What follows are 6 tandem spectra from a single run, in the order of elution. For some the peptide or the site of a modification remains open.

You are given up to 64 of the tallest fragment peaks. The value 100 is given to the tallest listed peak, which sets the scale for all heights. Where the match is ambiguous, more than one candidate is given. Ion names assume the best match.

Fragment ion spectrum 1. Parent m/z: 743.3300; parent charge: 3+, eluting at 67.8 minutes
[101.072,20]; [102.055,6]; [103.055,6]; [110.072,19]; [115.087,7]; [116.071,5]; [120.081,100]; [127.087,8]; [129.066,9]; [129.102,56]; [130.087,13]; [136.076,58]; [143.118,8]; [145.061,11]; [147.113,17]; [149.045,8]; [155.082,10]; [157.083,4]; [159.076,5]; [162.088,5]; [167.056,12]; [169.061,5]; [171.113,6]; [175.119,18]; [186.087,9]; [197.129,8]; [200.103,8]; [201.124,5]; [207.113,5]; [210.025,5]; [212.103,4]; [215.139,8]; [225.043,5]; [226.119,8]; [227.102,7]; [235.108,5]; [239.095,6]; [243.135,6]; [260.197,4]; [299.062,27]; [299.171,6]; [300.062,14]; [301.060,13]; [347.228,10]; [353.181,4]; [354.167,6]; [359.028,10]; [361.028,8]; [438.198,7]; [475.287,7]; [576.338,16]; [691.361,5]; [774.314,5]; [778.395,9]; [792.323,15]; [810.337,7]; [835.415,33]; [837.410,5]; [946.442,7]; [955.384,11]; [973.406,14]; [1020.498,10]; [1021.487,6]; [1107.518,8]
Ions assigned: y1 147.113, y2 260.197, y3 347.228, y5 475.287, y6 576.338, y7 691.361, y8 778.395, y9 835.415, y11 1021.487, b2 155.082, b3 212.103, b5 438.198, b11 810.337, b12 973.406, y1-H2O 129.102, y1-NH3 130.087, y4-NH3++ 201.124, y10-H2O 946.442, b11-H2O 792.323, b12-H2O 955.384, a2 127.087, internal GA-CO 101.072, internal GA 129.066, internal GS 145.061, internal TG 159.076, internal FS-CO 207.113, internal PE 227.102, internal FS 235.108, immonium E 102.055, immonium F 120.081, immonium Y 136.076
Call: GPGPEGGGGGSYFSGQ[+0.9840]GSDTGASLK
Assignment confidence: 0.55
Other contenders: GPGPEGGGGGSYFSGQGSDTGASLK isolated at M+1 (0.45)
Deamidation and a 13C precursor both add about 1 Da.
Observed mass: 2226.968 Da

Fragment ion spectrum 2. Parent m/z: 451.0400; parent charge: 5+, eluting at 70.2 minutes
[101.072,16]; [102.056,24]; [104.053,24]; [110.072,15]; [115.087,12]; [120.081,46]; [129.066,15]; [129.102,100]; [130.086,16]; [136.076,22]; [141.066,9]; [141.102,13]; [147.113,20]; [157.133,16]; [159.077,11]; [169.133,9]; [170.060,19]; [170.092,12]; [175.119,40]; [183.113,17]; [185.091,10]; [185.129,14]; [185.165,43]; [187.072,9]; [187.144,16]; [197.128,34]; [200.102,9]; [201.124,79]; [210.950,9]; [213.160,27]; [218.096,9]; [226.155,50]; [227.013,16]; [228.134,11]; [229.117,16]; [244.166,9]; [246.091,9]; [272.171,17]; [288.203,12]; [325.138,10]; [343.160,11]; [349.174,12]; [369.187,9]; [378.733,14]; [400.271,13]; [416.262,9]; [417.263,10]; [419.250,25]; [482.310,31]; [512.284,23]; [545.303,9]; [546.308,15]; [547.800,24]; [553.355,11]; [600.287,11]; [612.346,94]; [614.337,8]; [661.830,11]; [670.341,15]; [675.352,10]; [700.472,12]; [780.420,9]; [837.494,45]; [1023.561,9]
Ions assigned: y1 147.113, y2 244.166, y3 400.271, y5 612.346, y7 837.494, y7++ 419.250, y9 1023.561, y9++ 512.284, y10++ 547.800, y12++ 670.341, b2 213.160, y1-H2O 129.102, y1-NH3 130.086, y2-H2O 226.155, y12-NH3++ 661.830, a2 185.165, internal DIN 343.160, internal PDR 369.187, immonium E 102.056, immonium M 104.053
Call: VLAGQ[+0.9840]TLDINMAGEPKPDRPK
Assignment confidence: 0.75
Other contenders: VLAGQTLDINMAGEPKPDRPK isolated at M+1 (0.05); VLAGQTLDIN[+0.9840]MAGEPKPDRPK (0.05)
Observed mass: 2250.164 Da

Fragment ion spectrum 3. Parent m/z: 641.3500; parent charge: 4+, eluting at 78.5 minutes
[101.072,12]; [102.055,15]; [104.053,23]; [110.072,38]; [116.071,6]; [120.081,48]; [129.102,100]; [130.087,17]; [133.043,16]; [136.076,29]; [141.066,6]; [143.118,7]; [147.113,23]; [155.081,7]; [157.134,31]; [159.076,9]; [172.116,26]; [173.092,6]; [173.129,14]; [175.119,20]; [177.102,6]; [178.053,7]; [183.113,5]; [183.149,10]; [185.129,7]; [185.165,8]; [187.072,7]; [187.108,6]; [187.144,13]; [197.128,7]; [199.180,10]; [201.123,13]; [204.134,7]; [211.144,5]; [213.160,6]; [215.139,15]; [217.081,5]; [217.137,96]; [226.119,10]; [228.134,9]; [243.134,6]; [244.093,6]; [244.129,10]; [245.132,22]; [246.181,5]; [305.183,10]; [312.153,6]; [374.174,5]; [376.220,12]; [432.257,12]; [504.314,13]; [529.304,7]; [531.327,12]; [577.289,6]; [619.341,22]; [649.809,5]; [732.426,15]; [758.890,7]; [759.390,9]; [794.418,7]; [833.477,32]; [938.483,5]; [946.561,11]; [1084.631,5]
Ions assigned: y1 147.113, y2 204.134, y3 305.183, y4 376.220, y5 504.314, y6 619.341, y7 732.426, y8 833.477, y9 946.561, b2 245.132, b3 374.174, b14++ 758.890, y1-H2O 129.102, y1-NH3 130.087, y2-NH3 187.108, a2 217.137, internal AGD 244.093, immonium Q 101.072, immonium E 102.055, immonium M 104.053, b14++ iso1 759.390
Call: MIESLTKDKVQAGDVITIDKATGK isolated at M+1
Assignment confidence: 0.75
Other contenders: MIESLTKDKVQ[+0.9840]AGDVITIDKATGK (0.10)
Deamidation and a 13C precursor both add about 1 Da.
Observed mass: 2561.371 Da (M+1 peak)

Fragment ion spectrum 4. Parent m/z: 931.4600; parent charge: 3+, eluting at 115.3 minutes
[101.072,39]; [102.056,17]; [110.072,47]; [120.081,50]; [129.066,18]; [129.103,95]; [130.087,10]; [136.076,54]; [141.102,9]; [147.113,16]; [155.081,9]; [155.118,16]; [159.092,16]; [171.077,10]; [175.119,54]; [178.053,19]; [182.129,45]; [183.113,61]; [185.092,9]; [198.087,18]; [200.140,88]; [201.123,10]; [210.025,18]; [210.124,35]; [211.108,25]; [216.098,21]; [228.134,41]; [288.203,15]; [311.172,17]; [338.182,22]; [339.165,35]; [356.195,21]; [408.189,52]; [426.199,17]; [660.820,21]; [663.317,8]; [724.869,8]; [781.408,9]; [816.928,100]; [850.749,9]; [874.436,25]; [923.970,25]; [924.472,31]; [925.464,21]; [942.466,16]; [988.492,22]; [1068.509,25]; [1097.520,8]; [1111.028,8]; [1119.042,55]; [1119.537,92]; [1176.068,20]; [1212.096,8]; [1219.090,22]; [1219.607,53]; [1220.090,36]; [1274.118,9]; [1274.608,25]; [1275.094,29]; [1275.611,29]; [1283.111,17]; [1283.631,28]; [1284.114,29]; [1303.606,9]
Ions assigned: y1 175.119, y11++ 660.820, y12++ 724.869, y13++ 781.408, y14++ 816.928, y15++ 874.436, y16++ 923.970, y17++ 988.492, y18++ 1068.509, y19++ 1119.042, y21++ 1219.090, y22++ 1283.111, b2 228.134, b3 356.195, y11-NH3 1303.606, y22-H2O++ 1274.118, y22-NH3++ 1274.608, b2-H2O 210.124, b2-NH3 211.108, b3-H2O 338.182, b3-NH3 339.165, b4-NH3 426.199, a1 101.072, a2 200.140, p-H2O+++ 925.464, internal SL-H2O 183.113, internal QS-H2O 198.087, internal SL 201.123, internal QS 216.098, immonium E 102.056, y16++ iso1 924.472, y19++ iso1 1119.537
Call: QVQSLTC[+57.0215]EVDALKGTNESLERQMR
Assignment confidence: 0.99
Modified residues: carbamidomethylation on C7
Observed mass: 2791.358 Da

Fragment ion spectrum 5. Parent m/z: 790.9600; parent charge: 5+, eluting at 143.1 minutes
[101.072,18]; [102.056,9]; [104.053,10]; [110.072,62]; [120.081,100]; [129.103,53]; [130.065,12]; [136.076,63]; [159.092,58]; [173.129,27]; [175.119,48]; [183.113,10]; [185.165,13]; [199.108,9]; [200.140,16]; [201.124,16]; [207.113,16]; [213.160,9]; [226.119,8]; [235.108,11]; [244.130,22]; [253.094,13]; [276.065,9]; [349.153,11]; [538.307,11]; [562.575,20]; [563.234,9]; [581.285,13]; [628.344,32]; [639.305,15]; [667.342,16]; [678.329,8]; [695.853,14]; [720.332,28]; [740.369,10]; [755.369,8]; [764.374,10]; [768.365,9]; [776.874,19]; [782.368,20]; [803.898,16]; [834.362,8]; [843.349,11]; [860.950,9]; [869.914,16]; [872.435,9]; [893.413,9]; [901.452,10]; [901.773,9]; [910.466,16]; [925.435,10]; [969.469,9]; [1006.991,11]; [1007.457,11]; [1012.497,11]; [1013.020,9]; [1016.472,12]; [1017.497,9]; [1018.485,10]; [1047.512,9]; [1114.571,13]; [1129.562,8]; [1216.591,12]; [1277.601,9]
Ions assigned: y1 175.119, y5 667.342, y6 782.368, y7 910.466, y8 1047.512, y9++ 581.285, y11++ 720.332, y12++ 776.874, y13++ 869.914, y15++ 969.469, b3 244.130, b8 834.362, b15++ 843.349, b15+++ 562.575, y12-NH3++ 768.365, y14-NH3++ 925.435, b3-H2O 226.119, internal VT-CO 173.129, internal VT-H2O 183.113, internal VL-CO 185.165, internal VT 201.124, internal VL 213.160, internal DH 253.094, immonium Q 101.072, immonium E 102.056, immonium M 104.053, immonium H 110.072, immonium Y 136.076, immonium W 159.092
Call: SGVMSEKDHMVTMHDVLDAQWLYDNHKDESYLR isolated at M+1
Assignment confidence: 0.60
Other contenders: SGVMSEKDHMVTMHDVLDAQ[+0.9840]WLYDNHKDESYLR (0.30)
Deamidation and a 13C precursor both add about 1 Da.
Observed mass: 3949.764 Da (M+1 peak)

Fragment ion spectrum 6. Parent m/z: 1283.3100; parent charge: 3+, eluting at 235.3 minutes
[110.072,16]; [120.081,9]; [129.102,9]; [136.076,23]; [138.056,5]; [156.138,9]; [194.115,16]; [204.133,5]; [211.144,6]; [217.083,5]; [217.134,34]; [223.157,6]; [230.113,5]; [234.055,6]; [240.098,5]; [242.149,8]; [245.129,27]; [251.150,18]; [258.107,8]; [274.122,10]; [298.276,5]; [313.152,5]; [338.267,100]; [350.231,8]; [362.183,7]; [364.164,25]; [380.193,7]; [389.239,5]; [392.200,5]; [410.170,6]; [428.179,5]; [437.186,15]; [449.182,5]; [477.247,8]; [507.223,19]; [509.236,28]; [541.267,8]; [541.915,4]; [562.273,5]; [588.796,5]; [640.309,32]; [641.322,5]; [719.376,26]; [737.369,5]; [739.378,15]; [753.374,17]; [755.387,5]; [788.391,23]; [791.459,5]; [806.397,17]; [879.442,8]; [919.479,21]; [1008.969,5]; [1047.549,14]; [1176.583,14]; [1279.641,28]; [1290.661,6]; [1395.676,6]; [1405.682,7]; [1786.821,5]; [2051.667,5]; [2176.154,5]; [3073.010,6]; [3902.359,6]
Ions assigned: y2 204.133, y3 364.164, y4 477.247, y5 640.309, y6 739.378, y11 1279.641, b2 251.150, b3 380.193, b4 509.236, b6 719.376, b7 806.397, b8 919.479, b9 1047.549, b10 1176.583, b10++ 588.796, b13++ 753.374, y1-H2O 129.102, b3-H2O 362.183, b7-H2O 788.391, a2 223.157, internal PL 211.144, internal PF-CO 217.134, internal QE-CO 230.113, internal QE-H2O 240.098, internal LQ 242.149, internal PF 245.129, internal QE 258.107, internal LC[+57.0215] 274.122, internal FFD 410.170, internal PDTN 428.179, internal YLC[+57.0215] 437.186, internal PFFD 507.223, immonium H 110.072, immonium F 120.081, immonium Y 136.076
Call: HLEEPLSLQELDTSSGVLLPFFDPDTNIVYLC[+57.0215]GK isolated at M+1
Assignment confidence: 0.90
Modified residues: carbamidomethylation on C32
Observed mass: 3846.908 Da (M+1 peak)

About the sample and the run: Sample species: Homo sapiens. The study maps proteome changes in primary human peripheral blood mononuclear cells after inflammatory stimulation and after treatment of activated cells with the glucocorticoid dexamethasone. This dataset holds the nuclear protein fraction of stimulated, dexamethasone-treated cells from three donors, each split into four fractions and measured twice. Digestion was done with trypsin. Ions fragmented via HCD.